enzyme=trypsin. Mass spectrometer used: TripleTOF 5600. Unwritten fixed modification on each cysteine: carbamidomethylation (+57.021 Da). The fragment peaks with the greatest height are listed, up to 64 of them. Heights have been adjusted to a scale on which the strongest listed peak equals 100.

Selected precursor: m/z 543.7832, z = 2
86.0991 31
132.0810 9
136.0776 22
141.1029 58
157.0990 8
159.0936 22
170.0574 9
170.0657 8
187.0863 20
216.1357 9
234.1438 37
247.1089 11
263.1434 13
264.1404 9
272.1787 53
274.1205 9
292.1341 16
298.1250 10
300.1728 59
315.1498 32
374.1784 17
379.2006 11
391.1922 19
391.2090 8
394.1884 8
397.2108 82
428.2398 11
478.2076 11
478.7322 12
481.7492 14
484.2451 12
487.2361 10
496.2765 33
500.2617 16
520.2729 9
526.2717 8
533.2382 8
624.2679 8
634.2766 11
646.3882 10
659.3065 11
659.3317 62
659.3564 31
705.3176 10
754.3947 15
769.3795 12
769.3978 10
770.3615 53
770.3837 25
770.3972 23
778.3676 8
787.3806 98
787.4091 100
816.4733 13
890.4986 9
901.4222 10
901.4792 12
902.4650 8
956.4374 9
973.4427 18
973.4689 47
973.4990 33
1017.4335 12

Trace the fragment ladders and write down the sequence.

The 2+ precursor ion, m/z 543.7832, has neutral mass 1085.552 Da.

y ladder as read from the C-terminus, with water plus a proton (19.018) as the base:
y2 234.1438: +215.1260 = a gap that could be K + S
y3 397.2108: +163.0670 = Y
y4 496.2765: +99.0657 = V
y5 659.3317: +163.0552 = Y
y6 787.4091: +128.0774 = Q
y7 973.4689: +186.0598 = W
From the end of the y ladder to the whole peptide (MH+): 113.09 = L/I

So far the sequence reads LWQYVY{215.1260}, with masses in place of the unread parts. L is written for L/I.

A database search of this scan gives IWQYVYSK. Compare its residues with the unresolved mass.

215.1260: SK, 215.127 by calculation
The whole peptide comes to 1085.555 Da, against 1085.552 measured.

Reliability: 0.99
Fragment annotation:
86.0991  imm. L/I
136.0776  imm. Y
159.0936  imm. W
216.1357  y2-18
234.1438  y2
272.1787  a2
300.1728  b2
379.2006  y3-18
397.2108  y3
478.2076  internal WQY
478.7322  y7-17^2
487.2361  y7^2
496.2765  y4
659.3317  y5
769.3795  y6-18
770.3615  y6-17
787.4091  y6
956.4374  y7-17
973.4689  y7